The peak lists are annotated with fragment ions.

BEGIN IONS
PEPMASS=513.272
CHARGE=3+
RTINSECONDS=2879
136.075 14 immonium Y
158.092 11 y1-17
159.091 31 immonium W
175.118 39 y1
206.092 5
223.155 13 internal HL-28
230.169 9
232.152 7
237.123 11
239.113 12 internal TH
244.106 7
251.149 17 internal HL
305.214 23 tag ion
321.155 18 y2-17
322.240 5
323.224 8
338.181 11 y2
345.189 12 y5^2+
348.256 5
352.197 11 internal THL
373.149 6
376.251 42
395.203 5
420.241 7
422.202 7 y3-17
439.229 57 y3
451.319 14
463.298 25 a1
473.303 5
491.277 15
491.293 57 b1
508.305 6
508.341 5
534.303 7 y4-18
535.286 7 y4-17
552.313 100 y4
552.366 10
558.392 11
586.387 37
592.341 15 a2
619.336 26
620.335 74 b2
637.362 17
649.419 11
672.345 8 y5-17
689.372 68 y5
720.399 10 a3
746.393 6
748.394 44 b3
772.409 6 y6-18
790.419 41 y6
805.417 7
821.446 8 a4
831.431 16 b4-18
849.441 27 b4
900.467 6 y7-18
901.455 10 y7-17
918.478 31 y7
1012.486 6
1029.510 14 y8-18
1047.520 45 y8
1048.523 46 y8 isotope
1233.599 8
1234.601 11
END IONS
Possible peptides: {"(+304.21)-WEQTHLTYR": "very high"}
Elemental formula: C64[13C]7H105N17[15N]2O19 | Share of listed intensity explained: 75% | Species: Homo sapiens

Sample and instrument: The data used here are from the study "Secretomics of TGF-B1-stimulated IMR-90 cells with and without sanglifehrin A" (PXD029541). Sample: Homo sapiens. The study asks whether the natural product sanglifehrin A, which targets the collagen chaperone cyclophilin B, reduces collagen secretion by activated myofibroblasts. The secreted proteins of TGF-beta1-stimulated IMR-90 lung fibroblasts, with and without sanglifehrin A, were profiled by TMT-labelled quantitative proteomics. Each run holds a fraction of one multiplexed pool. The sample: strain: IMR-90; material: lung fibroblast culture supernatant (secretome); method: TMT multiplexed, Orbitrap Fusion Lumos; extract: tryptic peptides. The proteins had been digested by trypsin.